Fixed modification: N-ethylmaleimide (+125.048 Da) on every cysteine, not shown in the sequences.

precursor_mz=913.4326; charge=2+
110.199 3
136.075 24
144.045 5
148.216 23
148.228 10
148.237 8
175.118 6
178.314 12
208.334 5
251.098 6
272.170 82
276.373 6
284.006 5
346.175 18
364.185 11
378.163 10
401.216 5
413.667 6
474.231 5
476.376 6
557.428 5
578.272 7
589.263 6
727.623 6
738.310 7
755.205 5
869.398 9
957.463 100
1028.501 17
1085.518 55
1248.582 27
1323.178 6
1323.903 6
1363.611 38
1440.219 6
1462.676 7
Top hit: ISYVDYGAPASLDSDPR (prob. 99%)
Elemental formula: C80H120N20O29 | Calculated monoisotopic mass: 1824.8530 Da | Intensity explained: 75% | Bonds covered: 10 of 16 | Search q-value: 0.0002 | Source protein: Tubulin gamma chain (FGENESH: predicted gene_4.114, A0A0K3CD16) | Protein positions: 486-502
Annotation: 175.118 y1, 272.170 y2, 474.231 y4, 589.263 y5, 957.463 y9, 1028.501 y10, 1085.518 y11, 1248.582 y12, 1363.611 y13, 1462.676 y14, 364.185 b3, 578.272 b5, 869.398 b8, 346.175 b3-H2O, 378.163 int YVD, 136.075 immonium Y

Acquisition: The study's record names Yarrowia lipolytica and Rhodotorula toruloides. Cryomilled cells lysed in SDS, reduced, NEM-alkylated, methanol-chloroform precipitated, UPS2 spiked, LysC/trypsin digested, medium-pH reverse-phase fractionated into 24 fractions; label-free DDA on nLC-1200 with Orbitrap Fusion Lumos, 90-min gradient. The sample was digested using trypsin. The spectra were recorded with HCD fragmentation.